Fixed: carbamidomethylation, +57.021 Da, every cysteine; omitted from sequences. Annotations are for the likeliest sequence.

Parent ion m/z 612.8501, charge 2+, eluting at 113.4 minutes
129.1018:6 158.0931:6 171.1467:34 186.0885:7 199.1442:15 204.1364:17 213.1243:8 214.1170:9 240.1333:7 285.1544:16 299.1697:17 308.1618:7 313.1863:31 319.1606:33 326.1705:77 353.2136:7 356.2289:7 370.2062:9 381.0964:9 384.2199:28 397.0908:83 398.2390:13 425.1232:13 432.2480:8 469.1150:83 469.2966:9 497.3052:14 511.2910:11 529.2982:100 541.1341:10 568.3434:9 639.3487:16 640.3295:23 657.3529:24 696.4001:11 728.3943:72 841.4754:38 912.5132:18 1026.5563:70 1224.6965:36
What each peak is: 129.10: y1-H2O; 158.09: internal NA-CO; 171.15: a2; 186.09: internal NA; 199.14: b2; 204.14: y2; 214.12: internal VN; 285.15: internal VNA; 299.17: internal NAL; 313.19: b3; 319.16: y3; 326.17: internal PID; 356.23: a4; 370.21: internal NALA; 384.22: b4; 398.24: internal VNAL; 432.25: y4; 497.31: b5; 511.29: y5-H2O; 529.30: y5; 568.34: b6; 639.35: y6-H2O; 640.33: y6-NH3; 657.35: y6; 696.40: b7; 728.39: y7; 841.48: y8; 912.51: y9; 1026.56: y10; 1224.70: precursor
Likeliest peptide: VVNALAQPIDGK 99%
Formula: C54H93N15O17
Precursor mass error: -1.4 ppm
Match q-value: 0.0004
Neutral mass: 1223.686 Da

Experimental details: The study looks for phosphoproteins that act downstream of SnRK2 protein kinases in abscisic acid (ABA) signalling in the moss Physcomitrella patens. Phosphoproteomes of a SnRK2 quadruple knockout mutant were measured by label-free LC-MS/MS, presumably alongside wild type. Sample conditions: organism: Physcomitrella patens. Enzyme: trypsin. Mass spectrometer used: TripleTOF 5600.